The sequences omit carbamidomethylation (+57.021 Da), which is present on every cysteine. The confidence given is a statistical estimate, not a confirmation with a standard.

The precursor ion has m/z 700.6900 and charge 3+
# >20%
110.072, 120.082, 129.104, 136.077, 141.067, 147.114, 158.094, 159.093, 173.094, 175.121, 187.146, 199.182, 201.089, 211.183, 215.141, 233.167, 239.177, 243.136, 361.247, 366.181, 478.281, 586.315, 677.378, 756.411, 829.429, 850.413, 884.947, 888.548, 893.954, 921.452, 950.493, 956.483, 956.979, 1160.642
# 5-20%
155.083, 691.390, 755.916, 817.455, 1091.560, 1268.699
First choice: AELEM[Oxidation]ELNEHSLVIDTLK
Probability correct: 90%
Other contenders: -
Modifications: oxidation on M5; Theoretical neutral mass: 2099.0456 Da; Cleavages seen: 9 of 17; Protein match: Prefoldin subunit 2 (PFDN2, Q9UHV9); Position in protein: 45-62; Organism: Homo sapiens; Order not fixed by the main ion series: A1-E2, N8-H10, S11-D15, T16-L17
Fragment matches:
m/z 201.089: b(2)
m/z 173.094: a(2)
m/z 829.429: y(14)^2
m/z 129.104: y(1)-H2O
m/z 893.954: y(15)^2
m/z 147.114: y(1)
m/z 884.947: y(15)-H2O^2
m/z 888.548: y(8)
m/z 950.493: y(16)^2
m/z 110.072: Imm-H
m/z 361.247: y(3)
m/z 1268.699: y(11)
m/z 691.390: y(12)^2
m/z 755.916: y(13)^2

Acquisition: Biological source: Homo sapiens. These are HCD spectra.